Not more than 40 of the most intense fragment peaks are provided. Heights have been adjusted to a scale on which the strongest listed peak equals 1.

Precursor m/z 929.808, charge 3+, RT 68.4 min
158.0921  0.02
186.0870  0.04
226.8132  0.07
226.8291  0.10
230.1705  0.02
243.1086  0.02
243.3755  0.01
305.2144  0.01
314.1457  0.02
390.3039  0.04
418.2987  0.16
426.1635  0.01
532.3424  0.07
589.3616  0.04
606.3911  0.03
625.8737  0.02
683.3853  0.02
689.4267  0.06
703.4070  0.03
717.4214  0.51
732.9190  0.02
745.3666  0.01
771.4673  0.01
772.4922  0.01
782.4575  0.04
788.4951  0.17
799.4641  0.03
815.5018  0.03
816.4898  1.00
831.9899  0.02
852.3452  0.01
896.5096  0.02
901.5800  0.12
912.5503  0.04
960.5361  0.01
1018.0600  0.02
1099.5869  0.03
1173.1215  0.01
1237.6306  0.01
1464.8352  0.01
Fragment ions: 703.4070 y(6)+ | 625.8737 y(8)++ +K[+304.2071]D | 683.3853 y(9)++ +D | 1464.8352 y(10)+ +V | 732.9190 y(10)++ | 782.4575 y(11)++ +V | 831.9899 y(12)++ +V | 896.5096 y(13)++ +E | 960.5361 y(14)++ +Q | 1018.0600 y(15)++ +D | 1099.5869 y(16)++ +Y | 1173.1215 y(17)++ +F | 1237.6306 y(18)++ +E | 186.0870 b(2)+ +NA | 243.1086 b(3)+ +G | 314.1457 b(4)+ +A | 426.1635 b(5)-NH3+ | 158.0921 a(2)+ | 305.2144 intact tag
Assignment: NAGAEFYDQEVVVDK[+304.2071]DQLVTSR
Certainty: 90%
Close rivals: none in contention
PTMs: a TMTpro tag on K15 | Chemical formula: C115[13C]7H192N30[15N]2O42 | Calculated monoisotopic mass: 2786.4047 Da | Matched intensity: 13% | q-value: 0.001 | Precursor neutral mass: 2786.402 Da | Order not fixed by the main ion series: N1-A2, K15-D16, Q17-R22

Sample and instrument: Protease used: trypsin. Acquisition instrument: Orbitrap Fusion Lumos.